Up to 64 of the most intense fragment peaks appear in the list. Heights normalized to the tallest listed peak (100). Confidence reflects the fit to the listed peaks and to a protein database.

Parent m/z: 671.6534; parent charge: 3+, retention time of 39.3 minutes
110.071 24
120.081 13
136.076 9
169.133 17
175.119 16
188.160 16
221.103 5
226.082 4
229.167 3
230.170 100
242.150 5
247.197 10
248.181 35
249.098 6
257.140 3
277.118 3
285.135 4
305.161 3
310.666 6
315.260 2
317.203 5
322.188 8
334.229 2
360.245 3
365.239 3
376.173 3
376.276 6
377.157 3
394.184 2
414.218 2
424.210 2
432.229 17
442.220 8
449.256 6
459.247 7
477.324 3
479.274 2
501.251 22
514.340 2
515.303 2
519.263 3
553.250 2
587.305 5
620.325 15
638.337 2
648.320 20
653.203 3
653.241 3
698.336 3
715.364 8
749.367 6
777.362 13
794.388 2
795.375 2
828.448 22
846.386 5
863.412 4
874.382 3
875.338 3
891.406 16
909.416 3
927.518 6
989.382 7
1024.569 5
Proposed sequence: [TMT6plex]-SDS[Phospho]FENPVLQQHFR
Match confidence: 99%
Modifications: a TMT 6/10/11-plex tag on the N-terminus and phosphorylation on S3
Backbone bonds with an ion: 11 of 13
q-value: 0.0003
From protein: X-ray repair cross-complementing protein 6 (XRCC6, P12956)
Protein positions: 475-488
Species: Homo sapiens
Neutral mass: 2011.938 Da
Residues whose order the peaks leave open: S3-E5
Assignments: H immonium (110.071), F immonium (120.081), y1 (175.119), tag ion (230.170), int LQ (242.150), int HF-CO (257.140), int FE (277.118), int HF (285.135), y2-NH3 (305.161), b1 (317.203), y2 (322.188), int QQH (394.184), b2-H2O (414.218), b2 (432.229), y3-NH3 (442.220), y3 (459.247), b3-H3PO4 (501.251), y4 (587.305), b4-H3PO4 (648.320), y5-NH3 (698.336), y5 (715.364), b5-H3PO4 (777.362), y6 (828.448), b12++ (846.386), b5 (875.338), b6-H3PO4 (891.406), y7 (927.518), b6 (989.382), y8 (1024.569)

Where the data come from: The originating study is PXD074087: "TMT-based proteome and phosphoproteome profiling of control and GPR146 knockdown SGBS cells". Source species: Homo sapiens. Conditions of this sample: strain: SGBS; material: preadipocyte cells; extract: TiO2-enriched phosphopeptides; multiplexed conditions: control and GPR146 knockdown, 3 replicates each. Digestion: trypsin. The peptide ions were fragmented by HCD; the mass spectrometer was Orbitrap Fusion Lumos.